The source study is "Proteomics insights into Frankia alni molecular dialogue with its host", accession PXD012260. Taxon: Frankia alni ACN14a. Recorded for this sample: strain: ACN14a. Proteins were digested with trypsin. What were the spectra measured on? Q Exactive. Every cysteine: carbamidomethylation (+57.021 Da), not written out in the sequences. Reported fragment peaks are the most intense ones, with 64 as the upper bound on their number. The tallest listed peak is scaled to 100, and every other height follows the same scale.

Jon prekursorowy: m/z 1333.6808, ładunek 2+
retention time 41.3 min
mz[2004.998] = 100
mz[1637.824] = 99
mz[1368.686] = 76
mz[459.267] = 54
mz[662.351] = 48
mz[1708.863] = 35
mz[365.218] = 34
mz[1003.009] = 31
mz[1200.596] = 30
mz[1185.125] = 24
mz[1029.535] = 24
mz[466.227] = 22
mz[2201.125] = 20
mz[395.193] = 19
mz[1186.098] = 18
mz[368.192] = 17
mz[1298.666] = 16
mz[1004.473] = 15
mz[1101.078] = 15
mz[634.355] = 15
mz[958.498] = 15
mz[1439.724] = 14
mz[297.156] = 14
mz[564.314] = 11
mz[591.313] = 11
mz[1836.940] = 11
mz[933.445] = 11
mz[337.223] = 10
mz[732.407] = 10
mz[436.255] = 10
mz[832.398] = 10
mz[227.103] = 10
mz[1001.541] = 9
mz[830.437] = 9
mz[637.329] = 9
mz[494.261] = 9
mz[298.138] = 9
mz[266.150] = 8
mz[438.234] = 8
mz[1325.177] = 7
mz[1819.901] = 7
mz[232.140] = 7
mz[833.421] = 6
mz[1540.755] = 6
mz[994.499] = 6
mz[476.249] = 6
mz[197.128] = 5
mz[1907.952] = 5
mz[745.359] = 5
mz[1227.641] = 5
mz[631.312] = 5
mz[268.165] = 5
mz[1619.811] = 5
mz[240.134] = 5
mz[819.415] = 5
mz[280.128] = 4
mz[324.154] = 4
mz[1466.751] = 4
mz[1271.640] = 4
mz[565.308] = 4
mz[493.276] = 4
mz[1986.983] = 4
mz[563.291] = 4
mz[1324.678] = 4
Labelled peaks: {"197.128": "int. PV", "227.103": "int. PE", "232.140": "y2", "240.134": "int. APA", "266.150": "int. PAP", "268.165": "int. APV", "280.128": "b3-H2O", "297.156": "int. PAQ", "298.138": "b3", "324.154": "int. PEP", "365.218": "int. PAPV", "368.192": "int. PAQA", "395.193": "b4", "436.255": "int. PAPVA", "438.234": "a5", "459.267": "y5", "466.227": "b5", "493.276": "int. PVPAQ", "563.291": "b6", "564.314": "int. PVPAQA", "591.313": "int. PEPAPV", "631.312": "y7", "634.355": "a7", "662.351": "b7", "745.359": "y8", "819.415": "y18²⁺", "830.437": "b9", "832.398": "y9", "933.445": "y10", "958.498": "b10", "994.499": "y22-NH3²⁺", "1001.541": "a11", "1003.009": "y22²⁺", "1004.473": "y11", "1029.535": "b11", "1101.078": "y24²⁺", "1185.125": "y26²⁺", "1200.596": "y13", "1227.641": "b13", "1271.640": "y14", "1298.666": "b14", "1324.678": "precursor-H2O²⁺", "1325.177": "precursor-NH3²⁺", "1368.686": "y15", "1439.724": "y16", "1466.751": "b16", "1540.755": "y17", "1619.811": "y18-H2O", "1637.824": "y18", "1708.863": "y19", "1819.901": "y20-NH3", "1836.940": "y20", "1907.952": "y21", "1986.983": "y22-H2O", "2004.998": "y22", "2201.125": "y24"}
Assignment: APEPAPVPAQAPTAPAPVATSNGDGGIGR (99%)
Modifications: none; Formula: C115H184N34O39; Explained intensity: 93%; Backbone bonds with an ion: 21 of 28; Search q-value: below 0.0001; Protein: Dihydrolipoamide acetyltransferase component of pyruvate dehydrogenase complex (sucB, Q0RFF3); Protein's organism: Frankia alni; Precursor neutral mass: 2665.347 Da; Residues whose order the peaks leave open: A1-E3, P17-V18, G23-D24, G25-I27, G28-R29